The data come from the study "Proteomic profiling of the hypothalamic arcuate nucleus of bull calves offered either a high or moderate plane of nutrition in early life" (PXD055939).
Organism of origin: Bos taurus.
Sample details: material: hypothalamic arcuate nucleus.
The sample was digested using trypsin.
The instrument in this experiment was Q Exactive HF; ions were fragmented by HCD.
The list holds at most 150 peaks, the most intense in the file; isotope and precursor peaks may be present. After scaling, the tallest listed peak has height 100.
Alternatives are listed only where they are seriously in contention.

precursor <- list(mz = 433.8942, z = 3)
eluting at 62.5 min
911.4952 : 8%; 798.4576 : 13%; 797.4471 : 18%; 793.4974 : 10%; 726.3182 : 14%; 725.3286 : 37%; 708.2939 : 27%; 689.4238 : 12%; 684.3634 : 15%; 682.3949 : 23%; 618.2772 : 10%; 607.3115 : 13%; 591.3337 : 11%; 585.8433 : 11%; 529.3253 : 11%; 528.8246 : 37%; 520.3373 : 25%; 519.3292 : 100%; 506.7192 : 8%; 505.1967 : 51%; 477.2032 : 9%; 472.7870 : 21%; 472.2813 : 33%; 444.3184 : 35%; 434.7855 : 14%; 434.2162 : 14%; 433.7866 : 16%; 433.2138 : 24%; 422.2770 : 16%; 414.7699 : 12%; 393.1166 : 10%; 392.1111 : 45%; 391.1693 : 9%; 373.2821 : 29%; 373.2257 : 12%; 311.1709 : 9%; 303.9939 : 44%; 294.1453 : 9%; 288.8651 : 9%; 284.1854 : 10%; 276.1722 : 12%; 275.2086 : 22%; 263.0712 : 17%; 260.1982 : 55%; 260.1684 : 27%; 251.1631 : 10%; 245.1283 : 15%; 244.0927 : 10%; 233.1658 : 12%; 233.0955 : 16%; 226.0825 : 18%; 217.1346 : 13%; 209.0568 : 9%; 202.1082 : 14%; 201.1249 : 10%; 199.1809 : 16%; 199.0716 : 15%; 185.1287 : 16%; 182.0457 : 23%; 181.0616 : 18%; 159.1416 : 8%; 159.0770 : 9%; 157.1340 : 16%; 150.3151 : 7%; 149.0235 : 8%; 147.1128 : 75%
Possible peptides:
* DM(+15.99)ELIYPFKK [0.99]
Mods: oxidation on M2; Calculated mass: 1298.6581 Da; Mass error: +2.1 ppm; Share of listed intensity explained: 35%; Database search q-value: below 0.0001; Organism: Bos taurus; Measured neutral mass: 1298.661 Da
Peak assignments:
y1 +K 147.1128
y2 +K 275.2086
y3 +F 422.2770
y4 +P 519.3292
y4++ 260.1684
y5 +Y 682.3949
b2 +DM(+15.99) 263.0712
b3 +E 392.1111
b4 +L 505.1967
b5 +I 618.2772
b2-CH4SO 199.0716
a4 477.2032
int. PFK 373.2257
b3 isotope 393.1166
y4 isotope 520.3373